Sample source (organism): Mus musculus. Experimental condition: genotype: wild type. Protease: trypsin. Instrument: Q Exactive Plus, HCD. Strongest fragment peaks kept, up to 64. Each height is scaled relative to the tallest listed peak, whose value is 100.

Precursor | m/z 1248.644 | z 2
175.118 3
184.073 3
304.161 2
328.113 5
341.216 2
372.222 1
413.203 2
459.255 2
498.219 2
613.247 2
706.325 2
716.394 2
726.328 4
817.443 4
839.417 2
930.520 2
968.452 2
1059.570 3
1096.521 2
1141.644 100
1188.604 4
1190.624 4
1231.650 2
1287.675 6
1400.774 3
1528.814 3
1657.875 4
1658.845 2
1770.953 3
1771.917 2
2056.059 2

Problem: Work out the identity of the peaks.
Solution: 1287.675 [y13] | 328.113 [b3] | 1188.604 [y12] | 726.328 [b7] | 817.443 [y9] | 1657.875 [y16] | 1400.774 [y14] | 1059.570 [y11] | 1770.953 [y17] | 1528.814 [y15] | 459.255 [y5] | 716.394 [y8] | 839.417 [b8] | 498.219 [b5] | 930.520 [y10] | 1096.521 [b10] | 2056.059 [y20] | 613.247 [b6] | 341.216 [QLV internal] | 968.452 [b9] | 372.222 [y4]

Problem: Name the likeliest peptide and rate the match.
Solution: DPDIGDLLEQLVEEITGSLSGPAK
Conf.: very high